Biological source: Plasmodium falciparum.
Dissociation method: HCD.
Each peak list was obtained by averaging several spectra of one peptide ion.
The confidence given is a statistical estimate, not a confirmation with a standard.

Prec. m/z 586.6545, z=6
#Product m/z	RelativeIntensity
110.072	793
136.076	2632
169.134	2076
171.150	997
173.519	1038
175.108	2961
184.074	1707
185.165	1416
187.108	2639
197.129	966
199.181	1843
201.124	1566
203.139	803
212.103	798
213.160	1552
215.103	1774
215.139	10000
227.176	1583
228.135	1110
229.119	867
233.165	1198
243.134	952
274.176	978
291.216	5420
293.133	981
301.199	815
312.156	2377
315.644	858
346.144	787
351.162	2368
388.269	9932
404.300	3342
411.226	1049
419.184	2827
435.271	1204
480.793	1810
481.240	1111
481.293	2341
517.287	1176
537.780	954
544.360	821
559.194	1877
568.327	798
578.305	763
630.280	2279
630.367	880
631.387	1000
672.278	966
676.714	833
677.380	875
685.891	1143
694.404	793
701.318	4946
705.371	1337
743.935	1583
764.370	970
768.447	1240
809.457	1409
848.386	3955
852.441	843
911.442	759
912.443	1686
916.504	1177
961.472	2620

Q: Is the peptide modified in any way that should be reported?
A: Yes, as follows: an iTRAQ 4-plex tag on the N-terminus, carbamidomethylation on C2 and an iTRAQ 4-plex tag on K29.

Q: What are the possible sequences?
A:
* (itraq4)-NC(cam)PNAFIIVVTNPVDVMVQLLHQHSGVPK(itraq4) (confidence 0.99)

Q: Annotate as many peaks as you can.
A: 110.072 [Imm-H], 291.216 [y(1)], 312.156 [int. PVD], 346.144 [int. DVM], 388.269 [y(2)], 411.226 [int. PVDV], 419.184 [b(2)], 517.287 [y(8)^2], 544.360 [y(4)], 630.280 [b(4)], 630.367 [y(10)^2], 631.387 [y(5)], 676.714 [y(17)^3], 685.891 [y(11)-NH3^2], 694.404 [y(11)^2], 701.318 [b(5)], 743.935 [y(12)^2], 768.447 [y(6)], 809.457 [y(13)^2], 848.386 [b(6)], 916.504 [y(15)^2], 961.472 [b(7)]

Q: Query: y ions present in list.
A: y1, y2, y4, y5, y6, y8, y10, y11, y12, y13, y15 and y17.

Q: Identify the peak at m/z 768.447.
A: At m/z 768.447 the ion is y(6), which denotes the last 6 residues (HSGVPK), charge 1+.

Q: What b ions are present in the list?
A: b2, b4, b5, b6 and b7.